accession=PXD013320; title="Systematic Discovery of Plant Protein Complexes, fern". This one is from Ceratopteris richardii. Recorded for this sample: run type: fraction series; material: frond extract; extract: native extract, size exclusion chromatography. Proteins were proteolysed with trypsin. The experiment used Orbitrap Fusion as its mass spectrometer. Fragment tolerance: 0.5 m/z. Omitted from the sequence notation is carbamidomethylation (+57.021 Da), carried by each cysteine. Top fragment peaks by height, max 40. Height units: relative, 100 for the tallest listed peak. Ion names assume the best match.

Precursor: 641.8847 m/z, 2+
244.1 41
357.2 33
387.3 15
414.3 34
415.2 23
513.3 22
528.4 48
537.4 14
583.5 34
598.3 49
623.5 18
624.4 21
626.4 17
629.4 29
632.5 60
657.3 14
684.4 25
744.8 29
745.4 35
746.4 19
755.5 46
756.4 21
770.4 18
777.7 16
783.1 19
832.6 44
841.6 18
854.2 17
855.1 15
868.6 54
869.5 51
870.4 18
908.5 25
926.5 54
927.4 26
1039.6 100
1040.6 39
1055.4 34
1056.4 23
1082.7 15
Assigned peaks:
  244.1 y2
  357.2 y3
  414.3 y4
  513.3 y5
  626.4 y6
  755.5 y7
  868.6 y8
  1082.7 y10
  415.2 b4
  528.4 b5
  657.3 b6
  770.4 b7
  926.5 b9
  1039.6 b10
  908.5 b9-H2O
  387.3 a4
  629.4 a6
  756.4 y7 iso1
  927.4 b9 iso1
  1040.6 b10 iso1
Top candidate: LSDVLEIVGIPK
Certainty: 0.99
Molecular formula: C59H103N13O18; Calculated mass: 1281.7544 Da; Error: +0.3 ppm; Intensity explained: 55%; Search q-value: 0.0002; Taxon: Ceratopteris richardii; Order not fixed by the main ion series: L1-S2, D3-V4, P11-K12